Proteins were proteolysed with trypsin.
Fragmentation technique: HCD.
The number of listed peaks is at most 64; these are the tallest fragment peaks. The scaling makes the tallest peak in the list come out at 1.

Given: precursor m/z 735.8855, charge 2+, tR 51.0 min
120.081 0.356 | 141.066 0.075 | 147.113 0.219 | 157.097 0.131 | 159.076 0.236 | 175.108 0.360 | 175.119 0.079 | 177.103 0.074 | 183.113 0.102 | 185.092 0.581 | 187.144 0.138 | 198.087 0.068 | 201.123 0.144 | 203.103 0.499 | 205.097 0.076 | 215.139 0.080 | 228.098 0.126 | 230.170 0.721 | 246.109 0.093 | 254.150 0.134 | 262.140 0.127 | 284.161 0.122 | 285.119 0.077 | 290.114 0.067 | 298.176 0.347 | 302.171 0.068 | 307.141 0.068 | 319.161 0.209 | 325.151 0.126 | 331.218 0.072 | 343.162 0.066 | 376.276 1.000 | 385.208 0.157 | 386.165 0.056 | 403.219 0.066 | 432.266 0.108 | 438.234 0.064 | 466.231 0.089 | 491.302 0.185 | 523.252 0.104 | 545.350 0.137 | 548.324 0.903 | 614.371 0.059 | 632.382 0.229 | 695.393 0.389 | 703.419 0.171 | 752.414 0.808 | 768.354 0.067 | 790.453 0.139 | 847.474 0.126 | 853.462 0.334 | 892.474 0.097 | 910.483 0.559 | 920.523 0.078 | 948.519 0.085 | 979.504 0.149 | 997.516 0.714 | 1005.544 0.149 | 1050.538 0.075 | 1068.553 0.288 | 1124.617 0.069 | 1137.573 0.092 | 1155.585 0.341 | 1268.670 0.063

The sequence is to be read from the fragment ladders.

Charge 2+ and m/z 735.8855 put the neutral mass of the precursor at 1469.756 Da.

For the y series, read from the C-terminus and start from water plus a proton (19.018):
y1 376.276: +357.258 = K(+229.16)
y2 491.302: +115.026 = D
y3 548.324: +57.022 = G
y4 695.393: +147.069 = F
y5 752.414: +57.021 = G
y6 853.462: +101.048 = T
y7 910.483: +57.021 = G
y8 997.516: +87.033 = S
y9 1068.553: +71.037 = A
y10 1155.585: +87.032 = S
y11 1268.670: +113.085 = L/I
What remains between the final y ion and the whole peptide (MH+)? 202.09 = a gap, perhaps A + M, or T + T

Series: b; read from: N-terminus; start: a proton (1.007):
b2 203.103: +202.096 = a gap, perhaps A + M, or T + T
b4 403.219: +200.116 = a gap, perhaps L/I + S, or T + V

Combined: [gap 202.096]LSASGTGFGDK[TMT6plex]. These steps give only the mass of each gap. Each L may be isoleucine.

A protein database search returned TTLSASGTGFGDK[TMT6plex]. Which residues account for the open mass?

202.096 Da is TT, whose residues add up to 202.095.
The peptide's calculated mass is 1469.756 Da.

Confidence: 99%
Identified fragments: 120.081 -> imm(F); 141.066 -> internal SA-18; 159.076 -> internal SA; 175.108 -> a2; 177.103 -> internal GF-28; 183.113 -> internal LS-18; 185.092 -> b2-18; 187.144 -> internal TL-28; 201.123 -> internal LS; 203.103 -> b2; 205.097 -> internal GF; 215.139 -> internal TL; 228.098 -> internal SAS-18; 230.170 -> intact tag; 246.109 -> internal SAS; 284.161 -> internal TLS-18; 298.176 -> b3-18; 302.171 -> internal TLS; 376.276 -> y1; 385.208 -> b4-18; 403.219 -> b4; 491.302 -> y2; 548.324 -> y3; 695.393 -> y4; 752.414 -> y5; 853.462 -> y6; 892.474 -> y7-18; 910.483 -> y7; 979.504 -> y8-18; 997.516 -> y8; 1050.538 -> y9-18; 1068.553 -> y9; 1137.573 -> y10-18; 1155.585 -> y10; 1268.670 -> y11